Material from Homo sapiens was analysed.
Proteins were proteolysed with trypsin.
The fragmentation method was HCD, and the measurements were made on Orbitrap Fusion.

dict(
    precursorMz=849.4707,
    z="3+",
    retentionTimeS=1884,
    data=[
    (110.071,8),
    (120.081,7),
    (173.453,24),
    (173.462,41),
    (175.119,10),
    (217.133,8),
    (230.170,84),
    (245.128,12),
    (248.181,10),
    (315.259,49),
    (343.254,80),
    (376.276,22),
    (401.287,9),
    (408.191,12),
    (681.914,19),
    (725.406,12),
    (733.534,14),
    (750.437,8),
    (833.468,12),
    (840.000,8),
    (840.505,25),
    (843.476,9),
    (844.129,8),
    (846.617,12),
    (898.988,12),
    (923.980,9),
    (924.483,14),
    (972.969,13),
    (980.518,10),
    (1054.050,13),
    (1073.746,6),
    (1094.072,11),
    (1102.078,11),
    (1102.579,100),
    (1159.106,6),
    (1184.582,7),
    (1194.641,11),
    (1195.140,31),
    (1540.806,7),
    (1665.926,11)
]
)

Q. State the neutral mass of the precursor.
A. That works out to 2545.390 Da: (m/z − 1.00728) × 3.

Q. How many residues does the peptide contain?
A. 15 amino acid residues.

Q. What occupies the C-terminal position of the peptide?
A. Lysine (K)

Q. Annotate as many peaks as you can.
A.
- 120.081: imm(F)
- 217.133: internal PF-CO
- 230.170: intact tag
- 245.128: internal PF
- 315.259: a1
- 343.254: b1
- 376.276: y1
- 408.191: internal PFY
- 681.914: y7^2
- 733.534: y2
- 750.437: b4
- 833.468: y10^2
- 846.617: y3
- 898.988: y11^2
- 980.518: y12^2
- 1054.050: y13^2
- 1073.746: y5
- 1094.072: y14-NH3^2
- 1102.579: y14^2
- 1184.582: b8
- 1665.926: y10

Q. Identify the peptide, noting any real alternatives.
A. [TMT6plex]-IPFYMSTDC[Carbamidomethyl]ENLLK[TMT6plex]K[TMT6plex]
Confidence: 0.99

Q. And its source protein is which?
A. Serine/threonine-protein kinase MARK1 (MARK1, Q9P0L2), residues 276 to 290; number of other genes with the same peptide: 1.

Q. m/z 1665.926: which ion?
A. The signal at m/z 1665.926 is annotated y10: the last 10 residues (STDCENLLKK), charge 1+.

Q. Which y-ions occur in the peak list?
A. y1, y2, y3, y5, y7, y10, y11, y12, y13 and y14.

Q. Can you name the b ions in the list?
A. b1, b4 and b8.